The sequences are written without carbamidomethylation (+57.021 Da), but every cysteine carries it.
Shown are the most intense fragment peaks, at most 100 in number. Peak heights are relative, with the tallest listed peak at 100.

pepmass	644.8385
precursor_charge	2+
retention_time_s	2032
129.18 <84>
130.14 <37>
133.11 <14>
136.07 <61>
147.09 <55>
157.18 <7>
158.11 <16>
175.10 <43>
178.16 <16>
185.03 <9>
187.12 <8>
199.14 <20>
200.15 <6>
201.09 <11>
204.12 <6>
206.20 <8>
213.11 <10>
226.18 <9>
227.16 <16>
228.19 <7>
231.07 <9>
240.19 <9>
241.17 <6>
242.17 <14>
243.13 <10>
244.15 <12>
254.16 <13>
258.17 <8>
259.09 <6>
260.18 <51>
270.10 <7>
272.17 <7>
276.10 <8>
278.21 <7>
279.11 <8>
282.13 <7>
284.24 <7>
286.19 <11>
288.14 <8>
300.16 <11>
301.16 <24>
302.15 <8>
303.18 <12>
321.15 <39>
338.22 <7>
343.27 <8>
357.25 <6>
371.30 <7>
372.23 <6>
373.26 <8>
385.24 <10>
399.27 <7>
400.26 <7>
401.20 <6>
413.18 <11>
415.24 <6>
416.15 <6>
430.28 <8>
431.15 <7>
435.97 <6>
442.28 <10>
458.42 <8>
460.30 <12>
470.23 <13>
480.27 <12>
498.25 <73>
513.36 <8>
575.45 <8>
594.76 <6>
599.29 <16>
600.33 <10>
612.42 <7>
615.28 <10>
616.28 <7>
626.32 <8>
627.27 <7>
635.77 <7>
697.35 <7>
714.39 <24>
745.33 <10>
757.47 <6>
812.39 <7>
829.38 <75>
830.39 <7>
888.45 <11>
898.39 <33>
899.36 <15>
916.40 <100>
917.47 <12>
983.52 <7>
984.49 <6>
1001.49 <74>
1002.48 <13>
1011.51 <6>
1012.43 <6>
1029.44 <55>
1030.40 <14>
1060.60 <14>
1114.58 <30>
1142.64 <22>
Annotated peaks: 147.09 y(1) +K, 260.18 y(2) +L, 373.26 y(3) +I, 460.30 y(4) +S, 575.45 y(5) +D, 288.14 y(5)++, 286.19 b(2) +RE, 399.27 b(3) +L, 470.23 b(4) +A, 599.29 b(5) +E, 300.16 b(5)++, 714.39 b(6) +D, 829.38 b(7) +D, 916.40 b(8) +S, 1029.44 b(9) +I, 1142.64 b(10) +L, 242.17 y(2)-H2O, 697.35 b(6)-NH3, 812.39 b(7)-NH3, 898.39 b(8)-H2O, 1011.51 b(9)-H2O, 129.18 a(1), 258.17 a(2), 371.30 a(3), 442.28 a(4) or y(4)-H2O, 1114.58 y(10)-H2O or a(10), 830.39 b(7) isotope, 917.47 b(8) isotope, 1030.40 b(9) isotope
Proposed sequence: RELAEDDSILK (prob. 99%)
Modifications: none | Elemental formula: C54H93N15O21 | Calculated mass: 1287.6670 Da | Precursor mass error: -3.6 ppm | Explained intensity: 44% | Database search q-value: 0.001 | Taxon: Homo sapiens | Observed mass: 1287.662 Da | Specificity: one end was not made by the enzyme | Stretches of unproven order: R1-E2

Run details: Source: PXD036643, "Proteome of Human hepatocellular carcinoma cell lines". organism=Homo sapiens. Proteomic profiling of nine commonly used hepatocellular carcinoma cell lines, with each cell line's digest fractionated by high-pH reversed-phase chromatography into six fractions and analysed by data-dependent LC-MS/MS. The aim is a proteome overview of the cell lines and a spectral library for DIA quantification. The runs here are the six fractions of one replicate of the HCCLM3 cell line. Recorded for this sample: run type: fraction series; strain: HCCLM3; material: cultured cells; health: hepatocellular carcinoma; medium: DMEM with 10% fetal bovine serum; extract: whole-cell lysate tryptic peptides, high-pH reversed-phase fractionated; fraction: 1. Enzymatic digestion was performed using trypsin. Acquisition details: instrument Q Exactive HF, fragmentation HCD. The fragment scans are low resolution (about ±0.5 m/z).